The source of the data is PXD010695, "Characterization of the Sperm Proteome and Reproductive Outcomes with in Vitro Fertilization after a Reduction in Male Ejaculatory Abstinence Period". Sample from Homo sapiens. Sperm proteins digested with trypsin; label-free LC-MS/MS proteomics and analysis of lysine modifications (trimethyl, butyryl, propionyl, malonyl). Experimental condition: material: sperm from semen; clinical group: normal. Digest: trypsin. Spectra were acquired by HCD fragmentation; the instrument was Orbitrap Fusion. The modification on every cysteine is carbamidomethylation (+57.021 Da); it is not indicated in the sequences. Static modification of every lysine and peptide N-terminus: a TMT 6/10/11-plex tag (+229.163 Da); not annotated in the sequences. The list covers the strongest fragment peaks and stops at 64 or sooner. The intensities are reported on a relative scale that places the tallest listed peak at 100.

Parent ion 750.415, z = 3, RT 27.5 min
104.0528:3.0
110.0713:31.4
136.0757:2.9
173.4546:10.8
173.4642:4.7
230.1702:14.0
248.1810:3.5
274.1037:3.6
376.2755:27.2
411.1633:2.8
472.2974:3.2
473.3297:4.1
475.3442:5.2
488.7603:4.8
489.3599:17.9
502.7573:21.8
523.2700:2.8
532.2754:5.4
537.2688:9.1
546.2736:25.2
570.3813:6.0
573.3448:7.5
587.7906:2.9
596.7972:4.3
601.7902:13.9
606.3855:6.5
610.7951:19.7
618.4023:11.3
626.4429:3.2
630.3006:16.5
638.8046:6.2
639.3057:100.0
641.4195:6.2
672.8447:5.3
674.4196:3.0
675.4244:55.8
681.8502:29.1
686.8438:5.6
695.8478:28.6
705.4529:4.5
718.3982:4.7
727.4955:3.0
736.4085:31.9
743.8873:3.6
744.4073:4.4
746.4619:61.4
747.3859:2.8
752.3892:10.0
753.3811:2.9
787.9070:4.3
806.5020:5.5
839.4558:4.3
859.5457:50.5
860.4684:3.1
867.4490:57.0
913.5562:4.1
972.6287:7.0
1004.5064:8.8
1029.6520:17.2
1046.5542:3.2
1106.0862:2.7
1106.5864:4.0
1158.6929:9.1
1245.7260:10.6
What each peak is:
376.2755	y1
489.3599	y2
618.4023	y3
675.4244	y4
746.4619	y5
859.5457	y6
972.6287	y7
1029.6520	y8
1158.6929	y9
1245.7260	y10
472.2974	b2
573.3448	b3
736.4085	b4
867.4490	b5
1004.5064	b6
502.7573	b6(2+)
546.2736	b7(2+)
610.7951	b8(2+)
639.3057	b9(2+)
695.8478	b10(2+)
752.3892	b11(2+)
787.9070	b12(2+)
718.3982	b4-H2O
537.2688	b7-H2O(2+)
601.7902	b8-H2O(2+)
630.3006	b9-H2O(2+)
686.8438	b10-H2O(2+)
839.4558	a5
744.4073	prec-H2O(3+)
274.1037	internal SEG
411.1633	internal HSEG
104.0528	immonium M
110.0713	immonium H
136.0757	immonium Y
230.1702	intact tag
ID: EITYMHSEGILAGELK
Certainty: near certain
Modifications: only the fixed ones; Monoisotopic mass: 2248.2179 Da; Matched intensity: 82%; Neutral mass: 2248.223 Da; Order taken from the database: E1-I2